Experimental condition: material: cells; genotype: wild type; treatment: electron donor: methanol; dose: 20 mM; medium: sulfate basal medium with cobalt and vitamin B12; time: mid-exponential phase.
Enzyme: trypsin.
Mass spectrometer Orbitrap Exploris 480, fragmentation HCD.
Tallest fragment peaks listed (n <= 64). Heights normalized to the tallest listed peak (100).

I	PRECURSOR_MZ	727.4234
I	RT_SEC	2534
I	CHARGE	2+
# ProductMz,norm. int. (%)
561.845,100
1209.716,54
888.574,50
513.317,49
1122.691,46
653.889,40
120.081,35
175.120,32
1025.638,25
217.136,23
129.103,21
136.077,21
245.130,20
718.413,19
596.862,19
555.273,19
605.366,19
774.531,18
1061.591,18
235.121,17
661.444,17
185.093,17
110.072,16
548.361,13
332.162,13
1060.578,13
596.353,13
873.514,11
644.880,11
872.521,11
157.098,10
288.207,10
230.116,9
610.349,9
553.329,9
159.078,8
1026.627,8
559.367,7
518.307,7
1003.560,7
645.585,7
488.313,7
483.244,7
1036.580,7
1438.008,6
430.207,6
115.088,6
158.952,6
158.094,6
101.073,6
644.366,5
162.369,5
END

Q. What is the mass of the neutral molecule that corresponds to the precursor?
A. With 1.00728 as the proton mass, (m/z − 1.00728) × 2 = 1452.832 Da.

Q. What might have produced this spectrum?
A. FPSPHNLLFLLR
Assignment confidence: very strong
Close rivals: nothing close

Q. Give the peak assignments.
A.
110.072,immonium H
120.081,immonium F
157.098,int PS-CO
158.094,y1-NH3
175.120,y1
185.093,int PS
217.136,a2
235.121,int PH
245.130,b2
288.207,y2
332.162,b3
513.317,y8²⁺
548.361,y4
553.329,y9-NH3²⁺
561.845,y9²⁺
596.353,y10-H2O²⁺
605.366,y10²⁺
644.880,y11-H2O²⁺
653.889,y11²⁺
661.444,y5
718.413,parent-H2O²⁺
774.531,y6
888.574,y7
1025.638,y8
1122.691,y9
1209.716,y10

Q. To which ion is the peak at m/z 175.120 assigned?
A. At m/z 175.120: y1, corresponding to the last residue (R), charge 1+.

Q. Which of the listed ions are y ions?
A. y1, y2, y4, y5, y6, y7, y8, y9, y10 and y11.

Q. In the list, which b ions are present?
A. b2 and b3.